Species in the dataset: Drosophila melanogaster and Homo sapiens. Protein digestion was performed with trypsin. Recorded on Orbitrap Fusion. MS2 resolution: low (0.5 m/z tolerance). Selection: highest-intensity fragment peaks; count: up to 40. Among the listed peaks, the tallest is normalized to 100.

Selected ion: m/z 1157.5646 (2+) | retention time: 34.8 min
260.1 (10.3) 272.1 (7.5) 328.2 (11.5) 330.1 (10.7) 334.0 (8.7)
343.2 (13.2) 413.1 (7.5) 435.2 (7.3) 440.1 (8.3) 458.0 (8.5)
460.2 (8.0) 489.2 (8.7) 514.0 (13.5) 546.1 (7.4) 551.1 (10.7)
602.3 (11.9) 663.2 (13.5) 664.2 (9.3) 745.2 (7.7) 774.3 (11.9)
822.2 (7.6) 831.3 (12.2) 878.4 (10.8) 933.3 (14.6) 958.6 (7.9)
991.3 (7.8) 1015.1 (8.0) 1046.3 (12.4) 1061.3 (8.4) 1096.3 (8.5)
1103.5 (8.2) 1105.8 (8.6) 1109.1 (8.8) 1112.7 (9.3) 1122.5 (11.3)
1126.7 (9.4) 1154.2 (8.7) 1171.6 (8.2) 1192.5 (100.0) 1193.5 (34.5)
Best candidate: GYLTDLQSMIPTYGGDINDIK
Reliability: confident, 99%
Mods: none
Monoisotopic mass: 2313.1199 Da
Cleavages seen: 9 of 20
Protein's organism: Drosophila melanogaster
Annotation: 260.1 y2, 334.0 b3, 435.2 b4, 489.2 y4, 602.3 y5, 663.2 b6, 774.3 y7 or b7-NH3, 831.3 y8, 878.4 b8, 991.3 b9-H2O, 1122.5 b10, 1192.5 y11, 1193.5 y11 iso1